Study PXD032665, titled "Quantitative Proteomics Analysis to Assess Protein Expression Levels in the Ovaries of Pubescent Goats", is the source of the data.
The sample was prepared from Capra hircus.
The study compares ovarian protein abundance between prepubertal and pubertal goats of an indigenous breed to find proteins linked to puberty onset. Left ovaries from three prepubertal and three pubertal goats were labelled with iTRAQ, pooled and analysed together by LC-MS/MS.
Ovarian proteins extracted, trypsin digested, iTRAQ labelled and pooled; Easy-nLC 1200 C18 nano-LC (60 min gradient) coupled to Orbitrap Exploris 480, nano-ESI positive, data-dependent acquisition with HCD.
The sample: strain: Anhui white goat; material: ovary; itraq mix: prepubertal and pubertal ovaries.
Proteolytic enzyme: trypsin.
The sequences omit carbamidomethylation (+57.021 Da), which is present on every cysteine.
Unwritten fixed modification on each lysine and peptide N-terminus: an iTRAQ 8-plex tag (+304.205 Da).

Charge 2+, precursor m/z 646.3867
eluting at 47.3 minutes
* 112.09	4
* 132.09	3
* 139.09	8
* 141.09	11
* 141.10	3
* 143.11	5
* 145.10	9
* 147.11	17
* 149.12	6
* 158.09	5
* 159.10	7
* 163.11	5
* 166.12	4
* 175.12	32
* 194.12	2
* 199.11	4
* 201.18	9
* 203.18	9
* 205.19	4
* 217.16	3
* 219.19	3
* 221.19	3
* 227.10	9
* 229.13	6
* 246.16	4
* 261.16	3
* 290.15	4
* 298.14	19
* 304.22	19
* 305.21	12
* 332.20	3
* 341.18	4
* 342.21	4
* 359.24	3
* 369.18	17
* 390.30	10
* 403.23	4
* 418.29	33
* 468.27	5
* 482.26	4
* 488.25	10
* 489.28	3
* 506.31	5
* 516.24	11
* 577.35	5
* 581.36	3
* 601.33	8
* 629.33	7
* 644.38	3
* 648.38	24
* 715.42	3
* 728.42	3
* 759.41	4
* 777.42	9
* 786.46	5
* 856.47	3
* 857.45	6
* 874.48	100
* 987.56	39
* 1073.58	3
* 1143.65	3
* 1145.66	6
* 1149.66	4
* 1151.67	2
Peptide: LPEAAFLAR
Estimated probability: 99%
Modified residues: only the fixed ones; Chemical formula: C53[13C]7H98N15[15N]O15; Calculated mass: 1290.7603 Da; Error: -1.1 ppm; Share of listed intensity explained: 60%; Cleavages seen: 8 of 8
Assignments: 874.48 is y8, 418.29 is b1, 175.12 is y1, 648.38 is y6, 298.14 is int. PEA, 369.18 is int. PEAA, 516.24 is int. PEAAF, 390.30 is a1, 777.42 is y7, 227.10 is int. PE, 629.33 is int. PEAAFL, 857.45 is y8-NH3, 229.13 is y2-NH3, 577.35 is y5, 158.09 is y1-NH3, 506.31 is y4, 786.46 is b5, 246.16 is y2, 290.15 is int. AAF, 342.21 is y3-NH3, 199.11 is int. PE-CO, 112.09 is imm R-NH3, 759.41 is y7-H2O, 403.23 is int. AAFL, 856.47 is y8-H2O, 332.20 is int. AFL, 489.28 is y4-NH3, 359.24 is y3, 644.38 is b3, 715.42 is b4, 261.16 is int. FL